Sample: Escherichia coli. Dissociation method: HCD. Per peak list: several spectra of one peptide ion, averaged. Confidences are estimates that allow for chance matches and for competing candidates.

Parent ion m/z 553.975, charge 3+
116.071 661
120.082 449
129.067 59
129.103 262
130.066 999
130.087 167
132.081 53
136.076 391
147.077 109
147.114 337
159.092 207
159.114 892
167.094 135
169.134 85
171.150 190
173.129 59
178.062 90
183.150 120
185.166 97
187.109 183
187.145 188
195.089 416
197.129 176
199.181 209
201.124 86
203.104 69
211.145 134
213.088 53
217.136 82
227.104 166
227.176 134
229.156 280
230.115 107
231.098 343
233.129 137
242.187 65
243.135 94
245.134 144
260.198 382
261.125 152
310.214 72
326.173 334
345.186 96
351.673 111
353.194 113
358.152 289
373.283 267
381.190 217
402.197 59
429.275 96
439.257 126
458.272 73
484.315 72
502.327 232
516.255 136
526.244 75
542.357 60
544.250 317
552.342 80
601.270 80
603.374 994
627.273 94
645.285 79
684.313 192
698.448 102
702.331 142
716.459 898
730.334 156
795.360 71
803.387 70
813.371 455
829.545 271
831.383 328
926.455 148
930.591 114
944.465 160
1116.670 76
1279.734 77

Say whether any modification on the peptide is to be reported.
The answer is no.

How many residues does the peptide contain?
Residues: 14.

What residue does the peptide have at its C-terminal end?
Lysine, written K.

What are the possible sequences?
{"SVGHYWTLLTELLK": "99%"}

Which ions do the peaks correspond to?
| m/z | ion |
|---|---|
| 147.11 | y1+ |
| 260.20 | y2+ |
| 373.28 | y3+ |
| 187.15 | y3++ |
| 502.33 | y4+ |
| 603.37 | y5+ |
| 716.46 | y6+ |
| 829.55 | y7+ |
| 930.59 | y8+ |
| 1116.67 | y9+ |
| 1279.73 | y10+ |
| 187.11 | b2+ |
| 381.19 | b4+ |
| 544.25 | b5+ |
| 730.33 | b6+ |
| 831.38 | b7+ |
| 944.47 | b8+ |
| 129.10 | y1-H2O+ |
| 130.09 | y1-NH3+ |
| 242.19 | y2-H2O+ |
| 484.32 | y4-H2O+ |
| 698.45 | y6-H2O+ |
| 526.24 | b5-H2O+ |
| 813.37 | b7-H2O+ |
| 926.46 | b8-H2O+ |
| 159.11 | a2+ |
| 353.19 | a4+ |
| 516.26 | a5+ |
| 702.33 | a6+ |
| 803.39 | a7+ |
| 167.09 | int(GH-CO) |
| 195.09 | int(GH) |
| 199.18 | int(LL-CO) |
| 203.10 | int(TE-CO) |
| 213.09 | int(TE-H2O) |
| 227.18 | int(LL) |
| 231.10 | int(TE) |
| 243.14 | int(EL) |
| 358.15 | int(GHY) |
| 429.28 | int(TLLT) |
| 136.08 | imm. Y |
| 159.09 | imm. W |

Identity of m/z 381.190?
The ion observed at m/z 381.190 is b4+. It represents the first 4 residues (SVGH), charge 1+.

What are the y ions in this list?
y1, y2, y3, y4, y5, y6, y7, y8, y9 and y10.

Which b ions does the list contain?
b2, b4, b5, b6, b7 and b8.